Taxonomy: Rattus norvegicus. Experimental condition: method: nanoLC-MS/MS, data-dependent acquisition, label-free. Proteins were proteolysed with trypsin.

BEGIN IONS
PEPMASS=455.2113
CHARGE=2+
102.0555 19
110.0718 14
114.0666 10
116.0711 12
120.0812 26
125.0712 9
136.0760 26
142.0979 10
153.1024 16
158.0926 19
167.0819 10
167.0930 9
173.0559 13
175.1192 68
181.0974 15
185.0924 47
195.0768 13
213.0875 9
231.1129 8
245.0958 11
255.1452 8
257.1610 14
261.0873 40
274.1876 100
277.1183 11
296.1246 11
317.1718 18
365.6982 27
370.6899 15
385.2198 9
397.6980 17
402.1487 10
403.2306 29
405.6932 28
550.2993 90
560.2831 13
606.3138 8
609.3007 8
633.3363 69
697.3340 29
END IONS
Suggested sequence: DPM[+15.9949]FEVR
Confidence: confident
Competing matches: none found
Theoretical neutral mass: 908.4062 Da; Cleavages seen: 6 of 6; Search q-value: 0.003; Organism: Rattus norvegicus; Measured neutral mass: 908.408 Da; Order not shown by the fragments: none
Fragment assignments: 102.0555 is immonium E, 120.0812 is immonium F, 158.0926 is y1-NH3, 175.1192 is y1, 185.0924 is a2, 195.0768 is b2-H2O, 213.0875 is b2, 245.0958 is internal PM[+15.9949], 257.1610 is y2-NH3, 274.1876 is y2, 277.1183 is internal FE, 296.1246 is b3-CH4SO, 365.6982 is y6-CH4SO 2+, 385.2198 is y3-H2O, 397.6980 is y6 2+, 403.2306 is y3, 550.2993 is y4, 633.3363 is y5-CH4SO, 697.3340 is y5